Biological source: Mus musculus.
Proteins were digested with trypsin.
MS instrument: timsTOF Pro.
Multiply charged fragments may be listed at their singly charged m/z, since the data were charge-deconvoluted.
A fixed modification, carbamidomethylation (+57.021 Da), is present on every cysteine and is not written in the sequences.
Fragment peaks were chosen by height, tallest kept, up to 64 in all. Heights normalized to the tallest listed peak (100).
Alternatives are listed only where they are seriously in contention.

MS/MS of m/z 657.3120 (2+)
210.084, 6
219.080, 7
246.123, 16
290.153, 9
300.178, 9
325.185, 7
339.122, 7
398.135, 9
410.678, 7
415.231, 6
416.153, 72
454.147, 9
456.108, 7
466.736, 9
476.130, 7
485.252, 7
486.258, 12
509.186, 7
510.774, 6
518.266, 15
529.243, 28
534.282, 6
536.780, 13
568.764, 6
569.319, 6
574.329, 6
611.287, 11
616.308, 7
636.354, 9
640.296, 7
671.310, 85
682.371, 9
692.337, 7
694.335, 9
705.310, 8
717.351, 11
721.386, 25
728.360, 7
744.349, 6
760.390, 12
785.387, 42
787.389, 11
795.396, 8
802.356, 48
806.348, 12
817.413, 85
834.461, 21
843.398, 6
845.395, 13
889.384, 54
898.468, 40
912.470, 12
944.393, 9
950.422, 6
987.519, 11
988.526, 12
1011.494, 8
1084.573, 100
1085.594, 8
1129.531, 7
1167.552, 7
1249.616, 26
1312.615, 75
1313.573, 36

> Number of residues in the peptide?
11 residues.

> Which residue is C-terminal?
K, lysine.

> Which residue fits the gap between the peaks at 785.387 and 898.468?
With a residue mass of 113.084, leucine or isoleucine (L/I) matches the gap of 113.081.

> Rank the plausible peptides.
1) DYHLGYGM(ox)TIK: secure

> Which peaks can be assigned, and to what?
728.360: y(6)
785.387: y(7)
898.468: y(8)
518.266: y(9)++
416.153: b(3)
529.243: b(4)
806.348: b(7)
721.386: y(7)-CH4SO
889.384: b(8)-CH4SO

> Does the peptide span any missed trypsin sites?
Zero missed sites.

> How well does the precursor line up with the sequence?
The calculated value is m/z 657.3134, and the resulting error is -2.1 ppm.